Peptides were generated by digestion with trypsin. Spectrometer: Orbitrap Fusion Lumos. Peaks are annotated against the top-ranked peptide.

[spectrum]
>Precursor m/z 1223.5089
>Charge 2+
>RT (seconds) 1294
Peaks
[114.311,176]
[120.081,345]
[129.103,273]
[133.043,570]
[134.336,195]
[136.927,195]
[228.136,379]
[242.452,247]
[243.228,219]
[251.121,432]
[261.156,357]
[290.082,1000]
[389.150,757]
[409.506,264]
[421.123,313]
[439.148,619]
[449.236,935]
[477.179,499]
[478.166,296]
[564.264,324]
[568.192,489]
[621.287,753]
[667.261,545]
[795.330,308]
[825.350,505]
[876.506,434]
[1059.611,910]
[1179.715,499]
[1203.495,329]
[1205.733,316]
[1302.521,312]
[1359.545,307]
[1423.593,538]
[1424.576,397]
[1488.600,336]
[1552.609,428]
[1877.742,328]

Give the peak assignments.
120.081 -> immonium F | 129.103 -> y1-H2O | 133.043 -> immonium C(cam) | 228.136 -> int(VQ) | 251.121 -> a2 | 261.156 -> y2 | 290.082 -> int(C[Carbamidomethyl]E) | 389.150 -> int(C[Carbamidomethyl]EV) | 421.123 -> int(MC[Carbamidomethyl]E) | 439.148 -> b3 | 449.236 -> y4 | 564.264 -> y5 | 568.192 -> b4 | 621.287 -> y6 | 667.261 -> b5 | 825.350 -> y8 | 1203.495 -> y11 | 1423.593 -> y13

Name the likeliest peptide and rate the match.
FMC[Carbamidomethyl]EVQVEGYNYTGM[Oxidation]GN[Deamidated]STNK
ID confidence: very high
Alternatives: none found

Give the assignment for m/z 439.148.
You are looking at b3 at m/z 439.148, which corresponds to the first 3 residues (FMC), charge 1+.